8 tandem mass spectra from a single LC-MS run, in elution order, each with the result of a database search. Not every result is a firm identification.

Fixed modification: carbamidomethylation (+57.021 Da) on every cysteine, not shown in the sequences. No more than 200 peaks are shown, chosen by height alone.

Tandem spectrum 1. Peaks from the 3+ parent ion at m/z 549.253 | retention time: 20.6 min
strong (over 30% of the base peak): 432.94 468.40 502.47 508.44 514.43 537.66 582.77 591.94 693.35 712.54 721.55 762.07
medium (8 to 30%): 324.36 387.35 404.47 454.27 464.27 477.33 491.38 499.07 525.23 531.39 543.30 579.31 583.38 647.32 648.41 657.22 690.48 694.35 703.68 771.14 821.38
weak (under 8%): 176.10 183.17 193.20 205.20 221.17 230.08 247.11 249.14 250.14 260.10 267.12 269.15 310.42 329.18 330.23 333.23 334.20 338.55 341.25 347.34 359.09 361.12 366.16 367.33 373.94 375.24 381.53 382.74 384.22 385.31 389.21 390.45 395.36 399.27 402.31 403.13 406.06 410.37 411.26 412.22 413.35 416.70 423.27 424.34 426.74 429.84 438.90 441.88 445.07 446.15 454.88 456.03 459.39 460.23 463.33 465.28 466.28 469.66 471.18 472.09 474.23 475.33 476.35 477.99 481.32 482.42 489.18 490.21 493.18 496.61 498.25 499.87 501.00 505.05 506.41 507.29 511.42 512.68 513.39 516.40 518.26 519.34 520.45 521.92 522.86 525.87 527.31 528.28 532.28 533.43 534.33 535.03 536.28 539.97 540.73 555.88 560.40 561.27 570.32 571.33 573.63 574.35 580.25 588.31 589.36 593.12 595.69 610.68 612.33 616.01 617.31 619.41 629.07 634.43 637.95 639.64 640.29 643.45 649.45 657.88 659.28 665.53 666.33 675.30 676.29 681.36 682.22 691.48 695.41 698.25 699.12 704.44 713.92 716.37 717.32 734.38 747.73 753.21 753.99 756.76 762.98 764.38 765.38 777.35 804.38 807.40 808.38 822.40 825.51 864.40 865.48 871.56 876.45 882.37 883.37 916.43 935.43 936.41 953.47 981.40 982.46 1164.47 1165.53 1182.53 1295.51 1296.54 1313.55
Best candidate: EHRLECGANDMKVS
Confidence: 99%
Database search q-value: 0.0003
Annotated peaks:
205.20 y2
464.27 y4
579.31 y5
693.35 y6
764.38 y7
382.74 y7^2
821.38 y8
981.40 y9
491.38 y9^2
690.48 y12^2
665.53 b5
441.88 b7^2
477.33 b8^2
534.33 b9^2
591.94 b10^2
657.22 b11^2
721.55 b12^2
771.14 b13^2
514.43 b13^3
249.14 b2-H2O
518.26 b4-H2O
647.32 b5-H2O
324.36 b5-H2O^2
807.40 b6-H2O
864.40 b7-H2O
468.40 b8-H2O^2
525.23 b9-H2O^2
582.77 b10-H2O^2
712.54 b12-H2O^2
762.07 b13-H2O^2
648.41 b11-H2O^2 or b5-NH3
543.30 precursor-H2O^3
465.28 y4+i
519.34 b4-H2O+i
580.25 y5+i
666.33 b5+i
694.35 y6+i
765.38 y7+i
808.38 b6-H2O+i
822.40 y8+i
865.48 b7-H2O+i
982.46 y9+i

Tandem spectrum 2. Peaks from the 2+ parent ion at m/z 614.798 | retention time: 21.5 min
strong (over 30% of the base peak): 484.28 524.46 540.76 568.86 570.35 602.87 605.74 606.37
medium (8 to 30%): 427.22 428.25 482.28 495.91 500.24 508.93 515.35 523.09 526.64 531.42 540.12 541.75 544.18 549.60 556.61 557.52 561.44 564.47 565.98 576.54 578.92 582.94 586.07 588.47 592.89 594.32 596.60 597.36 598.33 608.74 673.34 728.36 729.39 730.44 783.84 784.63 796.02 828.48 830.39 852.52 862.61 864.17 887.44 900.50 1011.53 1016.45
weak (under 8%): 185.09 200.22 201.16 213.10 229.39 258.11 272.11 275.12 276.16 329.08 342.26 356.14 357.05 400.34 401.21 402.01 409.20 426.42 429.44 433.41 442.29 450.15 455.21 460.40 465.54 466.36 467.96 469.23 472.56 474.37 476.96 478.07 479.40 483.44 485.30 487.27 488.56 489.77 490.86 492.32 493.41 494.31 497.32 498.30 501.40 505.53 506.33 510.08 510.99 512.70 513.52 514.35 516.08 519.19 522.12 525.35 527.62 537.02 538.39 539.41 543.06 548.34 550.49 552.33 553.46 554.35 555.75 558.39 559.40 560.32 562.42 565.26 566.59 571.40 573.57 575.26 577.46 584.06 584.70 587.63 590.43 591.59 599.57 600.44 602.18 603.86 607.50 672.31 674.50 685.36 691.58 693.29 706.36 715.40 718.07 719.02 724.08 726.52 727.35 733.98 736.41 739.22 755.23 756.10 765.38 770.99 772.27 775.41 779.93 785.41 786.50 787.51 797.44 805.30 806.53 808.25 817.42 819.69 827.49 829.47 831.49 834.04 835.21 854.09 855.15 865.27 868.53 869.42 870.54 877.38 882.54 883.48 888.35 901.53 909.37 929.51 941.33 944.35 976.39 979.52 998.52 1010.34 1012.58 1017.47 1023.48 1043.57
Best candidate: VLEGTGKSQM(ox)Y
Confidence: 99%
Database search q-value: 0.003
Annotated peaks:
329.08 y2
544.18 y4
729.39 y6
830.39 y7
887.44 y8
1016.45 y9
508.93 y9^2
342.26 b3
500.24 b5
557.52 b6
900.50 b9
524.46 b10^2
482.28 b5-H2O
605.74 precursor-H2O^2
558.39 b6+i
730.44 y6+i
831.49 y7+i
888.35 y8+i
901.53 b9+i
1017.47 y9+i

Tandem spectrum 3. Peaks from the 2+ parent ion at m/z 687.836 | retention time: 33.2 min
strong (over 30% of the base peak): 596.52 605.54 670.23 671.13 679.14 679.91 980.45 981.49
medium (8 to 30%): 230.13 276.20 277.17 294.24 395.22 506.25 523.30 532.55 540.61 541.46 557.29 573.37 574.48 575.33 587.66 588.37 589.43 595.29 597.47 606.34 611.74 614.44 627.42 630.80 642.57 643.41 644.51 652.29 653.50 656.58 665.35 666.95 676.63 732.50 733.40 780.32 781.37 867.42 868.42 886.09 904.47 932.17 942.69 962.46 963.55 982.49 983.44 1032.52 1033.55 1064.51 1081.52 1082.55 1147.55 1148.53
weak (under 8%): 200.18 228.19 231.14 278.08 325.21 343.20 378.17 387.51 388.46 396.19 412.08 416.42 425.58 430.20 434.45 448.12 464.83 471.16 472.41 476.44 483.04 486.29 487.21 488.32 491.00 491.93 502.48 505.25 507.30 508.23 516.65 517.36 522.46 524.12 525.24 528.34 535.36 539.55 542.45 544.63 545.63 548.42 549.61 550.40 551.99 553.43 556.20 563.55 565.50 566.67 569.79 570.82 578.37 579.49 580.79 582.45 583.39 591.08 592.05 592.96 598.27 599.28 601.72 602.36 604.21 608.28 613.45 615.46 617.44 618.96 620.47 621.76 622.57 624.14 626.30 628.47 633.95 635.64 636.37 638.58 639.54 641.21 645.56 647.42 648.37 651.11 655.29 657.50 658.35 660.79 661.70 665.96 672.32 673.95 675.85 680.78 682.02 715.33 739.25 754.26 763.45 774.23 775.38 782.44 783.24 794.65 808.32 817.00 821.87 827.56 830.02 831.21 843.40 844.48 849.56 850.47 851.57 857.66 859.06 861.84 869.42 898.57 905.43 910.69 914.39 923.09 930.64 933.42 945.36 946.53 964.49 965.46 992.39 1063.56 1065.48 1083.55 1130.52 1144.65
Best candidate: NLDKGN(deam)HSITQF
Confidence: 95%
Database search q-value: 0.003
Annotated peaks:
294.24 y2
395.22 y3
595.29 y5
732.50 y6
904.47 y8
1032.52 y9
1147.55 y10
574.48 y10^2
630.80 y11^2
228.19 b2
343.20 b3
528.34 b5
643.41 b6
780.32 b7
867.42 b8
980.45 b9
1081.52 b10
605.54 b11^2
276.20 y2-H2O
325.21 b3-H2O
626.30 b6-NH3
962.46 b9-H2O
963.55 b9-NH3
1063.56 b10-H2O
1064.51 b10-NH3
200.18 a2
679.14 precursor-H2O^2
396.19 y3+i
733.40 y6+i
781.37 b7+i
868.42 b8+i
905.43 y8+i
964.49 b9-NH3+i
981.49 b9+i
1065.48 b10-NH3+i

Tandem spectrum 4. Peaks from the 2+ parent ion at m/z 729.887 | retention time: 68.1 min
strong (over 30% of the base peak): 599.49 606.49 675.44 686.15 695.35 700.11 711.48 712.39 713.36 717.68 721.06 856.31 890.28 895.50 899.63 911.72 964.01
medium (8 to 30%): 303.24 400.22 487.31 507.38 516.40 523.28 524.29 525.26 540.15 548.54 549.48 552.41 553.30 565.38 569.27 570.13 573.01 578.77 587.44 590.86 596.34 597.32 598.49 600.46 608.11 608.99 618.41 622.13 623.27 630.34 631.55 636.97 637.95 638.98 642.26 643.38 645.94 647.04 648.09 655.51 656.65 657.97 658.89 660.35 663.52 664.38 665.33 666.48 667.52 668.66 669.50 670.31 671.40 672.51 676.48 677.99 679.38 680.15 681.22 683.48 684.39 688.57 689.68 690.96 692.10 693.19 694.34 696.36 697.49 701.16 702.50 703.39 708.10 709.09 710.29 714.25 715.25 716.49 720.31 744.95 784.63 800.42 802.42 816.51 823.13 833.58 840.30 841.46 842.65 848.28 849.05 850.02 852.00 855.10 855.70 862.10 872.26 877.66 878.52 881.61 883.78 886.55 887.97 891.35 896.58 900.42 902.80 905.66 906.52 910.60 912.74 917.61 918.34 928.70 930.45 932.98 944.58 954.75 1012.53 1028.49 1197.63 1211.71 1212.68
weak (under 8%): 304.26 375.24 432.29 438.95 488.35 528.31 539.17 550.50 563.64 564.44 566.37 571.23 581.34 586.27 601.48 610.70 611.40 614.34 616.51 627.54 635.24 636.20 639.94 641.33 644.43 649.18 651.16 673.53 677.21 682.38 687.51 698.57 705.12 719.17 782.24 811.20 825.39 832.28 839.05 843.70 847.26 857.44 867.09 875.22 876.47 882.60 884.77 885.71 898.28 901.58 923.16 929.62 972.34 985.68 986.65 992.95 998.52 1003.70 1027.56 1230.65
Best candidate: CSPGIQVVSVGIKD
Confidence: 90%
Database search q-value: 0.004
Annotated peaks:
375.24 y3
432.29 y4
618.41 y6
717.68 y7
816.51 y8
944.58 y9
1211.71 y12
606.49 y12^2
643.38 b6
841.46 b8
1027.56 b10
1197.63 b12
721.06 precursor-H2O^2
1212.68 y12+i

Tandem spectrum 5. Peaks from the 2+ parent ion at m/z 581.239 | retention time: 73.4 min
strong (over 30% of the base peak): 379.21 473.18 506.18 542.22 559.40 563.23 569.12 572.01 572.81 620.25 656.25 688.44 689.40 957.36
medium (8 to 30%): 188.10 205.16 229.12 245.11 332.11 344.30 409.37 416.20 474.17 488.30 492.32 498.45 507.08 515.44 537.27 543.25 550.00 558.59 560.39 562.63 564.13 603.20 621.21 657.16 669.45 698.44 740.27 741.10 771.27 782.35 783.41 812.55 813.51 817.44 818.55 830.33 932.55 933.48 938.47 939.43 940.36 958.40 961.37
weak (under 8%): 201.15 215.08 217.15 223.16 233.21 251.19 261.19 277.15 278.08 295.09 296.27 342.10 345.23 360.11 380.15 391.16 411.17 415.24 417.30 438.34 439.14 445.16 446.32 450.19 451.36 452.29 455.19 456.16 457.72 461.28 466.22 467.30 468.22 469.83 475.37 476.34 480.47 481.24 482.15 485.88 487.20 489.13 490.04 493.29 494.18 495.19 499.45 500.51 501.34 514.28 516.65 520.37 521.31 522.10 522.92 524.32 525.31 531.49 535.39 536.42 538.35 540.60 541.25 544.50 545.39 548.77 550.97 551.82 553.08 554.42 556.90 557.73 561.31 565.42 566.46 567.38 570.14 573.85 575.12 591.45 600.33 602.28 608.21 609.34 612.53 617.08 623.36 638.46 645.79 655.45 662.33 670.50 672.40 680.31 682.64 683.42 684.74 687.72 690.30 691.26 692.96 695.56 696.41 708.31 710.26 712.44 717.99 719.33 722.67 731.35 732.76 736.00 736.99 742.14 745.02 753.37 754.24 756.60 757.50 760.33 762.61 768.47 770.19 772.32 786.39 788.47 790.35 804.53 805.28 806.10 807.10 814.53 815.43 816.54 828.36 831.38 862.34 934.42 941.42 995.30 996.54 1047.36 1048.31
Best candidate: SEDPINDGEW
Confidence: 99%
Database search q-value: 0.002
Annotated peaks:
205.16 y1
391.16 y3
506.18 y4
620.25 y5
830.33 y7
217.15 b2
332.11 b3
542.22 b5
656.25 b6
771.27 b7
828.36 b8
957.36 b9
603.20 y5-NH3
411.17 b4-H2O
754.24 b7-NH3
940.36 b9-NH3
572.01 precursor-H2O^2
507.08 y4+i
543.25 b5+i
621.21 y5+i
657.16 b6+i
772.32 b7+i
831.38 y7+i
941.42 b9-NH3+i
958.40 b9+i

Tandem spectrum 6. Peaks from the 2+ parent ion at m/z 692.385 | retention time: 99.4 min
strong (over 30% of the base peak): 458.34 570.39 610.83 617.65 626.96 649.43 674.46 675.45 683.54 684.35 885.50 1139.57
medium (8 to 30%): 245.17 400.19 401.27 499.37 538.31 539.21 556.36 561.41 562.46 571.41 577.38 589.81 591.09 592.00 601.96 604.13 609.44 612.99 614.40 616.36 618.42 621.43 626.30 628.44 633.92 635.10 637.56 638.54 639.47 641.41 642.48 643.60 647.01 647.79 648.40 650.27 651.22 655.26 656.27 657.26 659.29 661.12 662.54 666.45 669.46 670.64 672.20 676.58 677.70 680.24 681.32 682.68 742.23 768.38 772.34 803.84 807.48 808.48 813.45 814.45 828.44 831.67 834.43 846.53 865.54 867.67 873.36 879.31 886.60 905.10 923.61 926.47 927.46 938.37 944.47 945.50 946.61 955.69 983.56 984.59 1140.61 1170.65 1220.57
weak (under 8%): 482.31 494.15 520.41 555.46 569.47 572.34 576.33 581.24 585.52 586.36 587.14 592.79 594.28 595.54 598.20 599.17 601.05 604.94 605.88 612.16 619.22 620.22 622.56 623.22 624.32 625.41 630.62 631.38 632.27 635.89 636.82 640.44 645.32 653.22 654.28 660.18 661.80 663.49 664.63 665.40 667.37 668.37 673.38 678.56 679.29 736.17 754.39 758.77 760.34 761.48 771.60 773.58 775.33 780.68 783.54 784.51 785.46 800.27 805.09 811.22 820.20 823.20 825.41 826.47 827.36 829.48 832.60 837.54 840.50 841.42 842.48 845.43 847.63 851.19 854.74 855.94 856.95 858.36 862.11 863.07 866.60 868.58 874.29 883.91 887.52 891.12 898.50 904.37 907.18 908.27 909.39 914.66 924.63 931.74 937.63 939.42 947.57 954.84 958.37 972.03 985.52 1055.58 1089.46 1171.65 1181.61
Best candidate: NVDAVGGEALGRLL
Confidence: 99%
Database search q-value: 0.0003
Annotated peaks:
245.17 y2
401.27 y3
458.34 y4
571.41 y5
642.48 y6
828.44 y8
885.50 y9
984.59 y10
1055.58 y11
1170.65 y12
400.19 b4
499.37 b5
556.36 b6
813.45 b9
926.47 b10
983.56 b11
1139.57 b12
570.39 b12^2
626.96 b13^2
482.31 b5-NH3
538.31 b6-H2O
683.54 precursor-H2O^2
572.34 y5+i
829.48 y8+i
886.60 y9+i
927.46 b10+i
985.52 y10+i
1140.61 b12+i
1171.65 y12+i

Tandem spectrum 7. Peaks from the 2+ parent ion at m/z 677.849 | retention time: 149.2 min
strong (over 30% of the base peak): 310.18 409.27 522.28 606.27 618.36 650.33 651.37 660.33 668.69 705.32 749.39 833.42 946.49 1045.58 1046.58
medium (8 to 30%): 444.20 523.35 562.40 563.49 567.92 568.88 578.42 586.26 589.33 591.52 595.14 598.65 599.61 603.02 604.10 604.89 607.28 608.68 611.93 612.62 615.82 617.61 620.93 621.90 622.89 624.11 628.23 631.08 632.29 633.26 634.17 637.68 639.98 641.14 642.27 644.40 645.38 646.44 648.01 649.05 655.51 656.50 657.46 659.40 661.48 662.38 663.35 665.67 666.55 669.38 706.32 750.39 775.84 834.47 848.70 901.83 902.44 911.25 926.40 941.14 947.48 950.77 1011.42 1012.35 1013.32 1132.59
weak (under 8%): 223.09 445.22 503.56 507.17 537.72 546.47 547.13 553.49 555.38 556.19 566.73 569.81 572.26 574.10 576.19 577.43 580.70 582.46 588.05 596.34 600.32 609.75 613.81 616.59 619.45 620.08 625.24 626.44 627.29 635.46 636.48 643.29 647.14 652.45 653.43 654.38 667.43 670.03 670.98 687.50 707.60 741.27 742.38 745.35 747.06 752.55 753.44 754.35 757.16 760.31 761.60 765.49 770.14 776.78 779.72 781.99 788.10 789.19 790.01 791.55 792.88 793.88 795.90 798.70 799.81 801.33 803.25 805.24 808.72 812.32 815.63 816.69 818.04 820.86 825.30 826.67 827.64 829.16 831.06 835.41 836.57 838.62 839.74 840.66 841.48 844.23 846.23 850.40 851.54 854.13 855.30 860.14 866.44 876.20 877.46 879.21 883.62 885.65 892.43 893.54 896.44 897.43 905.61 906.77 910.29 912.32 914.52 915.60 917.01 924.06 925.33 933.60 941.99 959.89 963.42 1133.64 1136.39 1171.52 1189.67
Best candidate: VYEDVVQIVSGF
Confidence: 99%
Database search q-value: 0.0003
Annotated peaks:
223.09 y2
310.18 y3
409.27 y4
522.28 y5
650.33 y6
749.39 y7
507.17 b4
606.27 b5
705.32 b6
833.42 b7
946.49 b8
1045.58 b9
1132.59 b10
1189.67 b11
668.69 precursor-H2O^2
523.35 y5+i
607.28 b5+i
651.37 y6+i
706.32 b6+i
750.39 y7+i
834.47 b7+i
947.48 b8+i
1046.58 b9+i
1133.64 b10+i

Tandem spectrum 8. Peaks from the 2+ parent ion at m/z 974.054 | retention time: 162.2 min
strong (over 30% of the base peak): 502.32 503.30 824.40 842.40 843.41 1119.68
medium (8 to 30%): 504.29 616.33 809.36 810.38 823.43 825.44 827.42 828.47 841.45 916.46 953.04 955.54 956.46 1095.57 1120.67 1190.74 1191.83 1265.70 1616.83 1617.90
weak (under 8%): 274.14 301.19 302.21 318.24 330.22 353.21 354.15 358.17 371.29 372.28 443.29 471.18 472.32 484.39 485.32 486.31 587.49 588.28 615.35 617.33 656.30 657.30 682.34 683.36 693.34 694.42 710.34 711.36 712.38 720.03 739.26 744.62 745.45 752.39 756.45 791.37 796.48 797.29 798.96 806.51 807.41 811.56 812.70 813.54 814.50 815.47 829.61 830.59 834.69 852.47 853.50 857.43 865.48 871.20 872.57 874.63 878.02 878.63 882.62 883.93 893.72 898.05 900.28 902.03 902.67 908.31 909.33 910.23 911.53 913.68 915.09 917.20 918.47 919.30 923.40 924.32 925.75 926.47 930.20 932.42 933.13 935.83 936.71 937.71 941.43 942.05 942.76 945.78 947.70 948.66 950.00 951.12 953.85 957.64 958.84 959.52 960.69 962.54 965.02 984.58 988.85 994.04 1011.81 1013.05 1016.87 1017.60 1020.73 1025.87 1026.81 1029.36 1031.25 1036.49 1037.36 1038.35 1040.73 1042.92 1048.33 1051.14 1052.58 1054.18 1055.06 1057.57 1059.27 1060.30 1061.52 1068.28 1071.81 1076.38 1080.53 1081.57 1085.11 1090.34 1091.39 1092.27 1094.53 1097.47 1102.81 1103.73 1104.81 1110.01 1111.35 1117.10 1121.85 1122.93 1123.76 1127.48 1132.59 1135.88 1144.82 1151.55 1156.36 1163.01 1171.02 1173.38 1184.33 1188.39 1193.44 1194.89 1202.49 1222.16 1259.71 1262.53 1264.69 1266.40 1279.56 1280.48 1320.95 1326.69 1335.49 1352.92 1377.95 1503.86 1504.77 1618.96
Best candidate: unassigned

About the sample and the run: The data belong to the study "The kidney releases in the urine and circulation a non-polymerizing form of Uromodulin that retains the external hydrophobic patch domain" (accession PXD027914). Sample origin: Homo sapiens. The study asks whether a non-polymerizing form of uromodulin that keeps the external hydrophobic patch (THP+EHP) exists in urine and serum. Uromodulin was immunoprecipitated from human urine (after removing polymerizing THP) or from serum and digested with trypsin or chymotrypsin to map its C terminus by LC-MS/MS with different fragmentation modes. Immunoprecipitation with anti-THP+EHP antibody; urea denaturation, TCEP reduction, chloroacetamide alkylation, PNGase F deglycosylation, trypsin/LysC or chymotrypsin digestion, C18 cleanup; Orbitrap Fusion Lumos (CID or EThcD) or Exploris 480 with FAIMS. Sample conditions: method: Orbitrap Fusion Lumos, chymotrypsin digest, CID. The digest was prepared with chymotrypsin. Fragmentation used: CID. Fragment tolerance: 0.5 m/z.